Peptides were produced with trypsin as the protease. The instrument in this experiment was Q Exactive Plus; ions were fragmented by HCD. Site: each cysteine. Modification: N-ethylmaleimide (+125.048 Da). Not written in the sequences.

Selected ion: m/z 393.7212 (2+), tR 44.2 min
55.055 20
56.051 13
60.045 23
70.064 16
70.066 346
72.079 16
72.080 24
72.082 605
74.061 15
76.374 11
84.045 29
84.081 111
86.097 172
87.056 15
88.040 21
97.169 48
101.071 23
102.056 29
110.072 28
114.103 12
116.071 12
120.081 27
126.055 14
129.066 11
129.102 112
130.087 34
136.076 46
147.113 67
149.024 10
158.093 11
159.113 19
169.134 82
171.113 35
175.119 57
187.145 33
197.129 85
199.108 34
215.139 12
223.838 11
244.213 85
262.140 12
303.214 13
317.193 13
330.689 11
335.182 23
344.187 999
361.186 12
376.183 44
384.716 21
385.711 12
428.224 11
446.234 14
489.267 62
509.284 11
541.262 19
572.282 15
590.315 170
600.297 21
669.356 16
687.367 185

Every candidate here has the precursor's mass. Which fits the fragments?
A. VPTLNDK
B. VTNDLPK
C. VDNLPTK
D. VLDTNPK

The answer is A. The b and y ions that match come to 8 for A, 3 for B, 3 for C and 3 for D.

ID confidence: 0.99
Fragment annotation: 70.066 = immonium P, 72.082 = immonium V, 74.061 = immonium T, 84.081 = immonium K-NH3, 86.097 = immonium L/I, 87.056 = immonium N, 88.040 = immonium D, 129.102 = y1-H2O, 130.087 = y1-NH3, 147.113 = y1, 169.134 = a2, 171.113 = internal PT-CO, 187.145 = internal TL-CO, 197.129 = b2, 199.108 = internal PT, 215.139 = internal TL, 262.140 = y2, 335.182 = y6-H2O 2+, 344.187 = y6 2+, 376.183 = y3, 384.716 = p-H2O 2+, 489.267 = y4, 541.262 = internal PTLND, 590.315 = y5, 669.356 = y6-H2O, 687.367 = y6